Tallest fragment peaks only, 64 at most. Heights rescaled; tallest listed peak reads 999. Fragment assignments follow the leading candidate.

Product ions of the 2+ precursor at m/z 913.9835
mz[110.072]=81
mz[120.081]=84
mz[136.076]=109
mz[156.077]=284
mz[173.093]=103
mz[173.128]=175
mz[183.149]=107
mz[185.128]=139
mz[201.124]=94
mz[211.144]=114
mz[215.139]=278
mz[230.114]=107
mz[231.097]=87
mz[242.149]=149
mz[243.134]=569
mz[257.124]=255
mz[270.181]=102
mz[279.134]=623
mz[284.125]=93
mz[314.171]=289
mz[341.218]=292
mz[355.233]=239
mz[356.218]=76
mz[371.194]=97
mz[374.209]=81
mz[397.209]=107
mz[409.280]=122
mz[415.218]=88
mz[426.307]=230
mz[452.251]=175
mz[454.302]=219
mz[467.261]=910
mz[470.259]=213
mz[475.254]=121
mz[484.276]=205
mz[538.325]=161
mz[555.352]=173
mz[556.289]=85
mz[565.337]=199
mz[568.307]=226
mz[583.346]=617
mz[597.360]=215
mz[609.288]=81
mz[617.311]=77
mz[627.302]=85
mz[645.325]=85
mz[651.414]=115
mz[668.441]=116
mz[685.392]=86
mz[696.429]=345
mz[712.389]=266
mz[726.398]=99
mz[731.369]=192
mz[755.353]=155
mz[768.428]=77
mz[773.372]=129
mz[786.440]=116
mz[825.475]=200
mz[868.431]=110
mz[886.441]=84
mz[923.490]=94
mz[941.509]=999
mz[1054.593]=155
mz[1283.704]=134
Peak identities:
| m/z | ion |
|---|---|
| 110.072 | imm(H) |
| 136.076 | imm(Y) |
| 156.077 | y(1) |
| 173.093 | AT internal |
| 183.149 | LP-CO internal |
| 211.144 | LP internal |
| 215.139 | a(2) |
| 230.114 | TQ internal |
| 231.097 | TE internal |
| 242.149 | QL internal |
| 243.134 | b(2) |
| 257.124 | y(2) |
| 314.171 | b(3) |
| 374.209 | PIY internal |
| 397.209 | b(4)-H2O |
| 415.218 | b(4) |
| 467.261 | y(4) |
| 475.254 | PIYT internal |
| 568.307 | y(5) |
| 627.302 | b(6)-H2O |
| 685.392 | PIYTPL internal |
| 731.369 | y(6) |
| 755.353 | b(7)-H2O |
| 773.372 | b(7) |
| 868.431 | b(8)-H2O |
| 886.441 | b(8) |
| 923.490 | y(8)-H2O |
| 941.509 | y(8) |
| 1054.593 | y(9) |
| 1283.704 | y(11) |
Assignment: LEATETQLPIYTPLTH
Confidence: 0.99
Molecular formula: C83H131N19O27
Calculated monoisotopic mass: 1825.9462 Da
Error: +3.4 ppm
Bond coverage: 11 of 15
Residues whose order the peaks leave open: L1-E2, T6-Q7, P9-I10, P13-L14

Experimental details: Source species: Homo sapiens. Conditions of this sample: material: formalin-fixed paraffin-embedded tumor tissue; clinical group: diffuse large B-cell lymphoma; mixed: patient tumor and super-SILAC cell line standard; extract: tryptic peptides, strong anion exchange fractionation. Precursor fragmentation: HCD.